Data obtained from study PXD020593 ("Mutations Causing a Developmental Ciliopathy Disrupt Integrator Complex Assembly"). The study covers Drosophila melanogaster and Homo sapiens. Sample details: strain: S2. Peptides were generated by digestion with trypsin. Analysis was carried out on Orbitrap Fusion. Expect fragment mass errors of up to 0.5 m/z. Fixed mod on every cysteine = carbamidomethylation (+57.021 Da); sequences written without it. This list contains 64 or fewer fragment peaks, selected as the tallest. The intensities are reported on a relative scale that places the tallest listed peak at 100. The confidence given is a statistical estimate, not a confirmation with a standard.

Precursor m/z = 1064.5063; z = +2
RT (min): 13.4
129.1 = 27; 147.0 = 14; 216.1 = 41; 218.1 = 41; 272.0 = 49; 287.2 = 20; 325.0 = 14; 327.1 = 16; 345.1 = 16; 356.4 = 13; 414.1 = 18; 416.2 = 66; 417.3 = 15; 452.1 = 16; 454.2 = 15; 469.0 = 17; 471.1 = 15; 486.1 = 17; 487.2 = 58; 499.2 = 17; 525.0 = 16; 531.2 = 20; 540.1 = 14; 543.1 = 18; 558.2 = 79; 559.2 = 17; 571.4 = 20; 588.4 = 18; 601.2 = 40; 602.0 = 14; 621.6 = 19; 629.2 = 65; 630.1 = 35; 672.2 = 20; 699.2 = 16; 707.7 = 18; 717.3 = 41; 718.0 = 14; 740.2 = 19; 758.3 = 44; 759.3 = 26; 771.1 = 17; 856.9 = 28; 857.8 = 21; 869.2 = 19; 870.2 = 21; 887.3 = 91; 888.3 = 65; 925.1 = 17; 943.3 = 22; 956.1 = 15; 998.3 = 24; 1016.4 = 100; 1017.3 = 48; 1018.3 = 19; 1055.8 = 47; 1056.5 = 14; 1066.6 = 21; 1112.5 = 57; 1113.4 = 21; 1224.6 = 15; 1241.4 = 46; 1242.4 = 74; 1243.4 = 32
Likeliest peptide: SKEAAAAEEPQPSDEGDVVAK
Assignment confidence: high, 99%
Could also be: none close
PTMs: none; Explained intensity: 61%; Cleavages seen: 13 of 20; Protein: LD15904p (pzg, Q9VP57); Protein positions: 710-730; Order not shown by the fragments: S1-K2, P10-Q11, P12-D14, D17-V19
Fragment annotation: 129.1 is y1-H2O, 147.0 is y1, 216.1 is b2, 218.1 is y2, 327.1 is b3-H2O, 345.1 is b3, 416.2 is y4 or b4, 487.2 is b5, 531.2 is y5, 558.2 is b6, 559.2 is b6 isotope, 588.4 is y6, 629.2 is b7, 630.1 is b7 isotope, 717.3 is y7, 740.2 is b8-H2O, 758.3 is b8, 759.3 is b8 isotope, 856.9 is y17++ or b17++, 869.2 is b9-H2O, 887.3 is b9, 888.3 is b9 isotope, 1016.4 is y10, 1017.3 is y10 isotope, 1055.8 is precursor-H2O++, 1112.5 is b11, 1113.4 is b11 isotope, 1241.4 is y12